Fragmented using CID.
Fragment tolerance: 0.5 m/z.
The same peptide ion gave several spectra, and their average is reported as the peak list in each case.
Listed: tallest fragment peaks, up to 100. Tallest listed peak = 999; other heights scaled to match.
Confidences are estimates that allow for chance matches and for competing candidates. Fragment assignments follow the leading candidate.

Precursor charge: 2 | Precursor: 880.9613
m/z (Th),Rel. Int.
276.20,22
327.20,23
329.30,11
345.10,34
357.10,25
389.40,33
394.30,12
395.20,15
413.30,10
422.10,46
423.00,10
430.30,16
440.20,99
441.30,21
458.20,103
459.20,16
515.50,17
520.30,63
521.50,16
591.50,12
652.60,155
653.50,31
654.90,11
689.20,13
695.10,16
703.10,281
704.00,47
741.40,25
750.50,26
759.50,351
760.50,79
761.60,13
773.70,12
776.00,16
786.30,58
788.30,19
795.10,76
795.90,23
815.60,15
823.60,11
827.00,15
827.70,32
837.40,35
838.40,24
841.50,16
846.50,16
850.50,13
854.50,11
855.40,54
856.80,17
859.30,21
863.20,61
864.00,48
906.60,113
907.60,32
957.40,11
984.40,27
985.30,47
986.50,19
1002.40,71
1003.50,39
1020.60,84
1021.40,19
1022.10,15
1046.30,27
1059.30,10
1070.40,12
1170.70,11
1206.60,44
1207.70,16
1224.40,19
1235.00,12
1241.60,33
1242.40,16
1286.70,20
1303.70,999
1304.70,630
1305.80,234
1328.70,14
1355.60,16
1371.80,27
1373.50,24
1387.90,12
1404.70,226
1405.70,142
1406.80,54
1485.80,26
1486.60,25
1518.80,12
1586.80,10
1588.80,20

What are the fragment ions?
y2 276.20; y3 389.40; y4 520.30; y7 759.50; y8 906.60; y9 1020.60; y10 1206.60; y11 1303.70; y11^2 652.60; y12 1404.70; y12^2 703.10; y14 1588.80; y14^2 795.10; b4 357.10; b5 458.20; b8 855.40; b12 1241.60; b14 1485.80; b5-18 440.20; b8-18 837.40; b9-18 984.40; b5-18 isotope 441.30; b5 isotope 459.20; y7 isotope 760.50; y8 isotope 907.60; y9 isotope 1021.40; y10 isotope 1207.70; b12 isotope 1242.40; y11 isotope 1304.70; y12 isotope 1405.70

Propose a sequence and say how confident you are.
1. TAAITPWNFPAAMITR	near certain, 99%

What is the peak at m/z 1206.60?
m/z 1206.60 represents y10, namely the last 10 residues (WNFPAAMITR), charge 1+.

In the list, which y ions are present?
y2, y3, y4, y7, y8, y9, y10, y11, y12 and y14.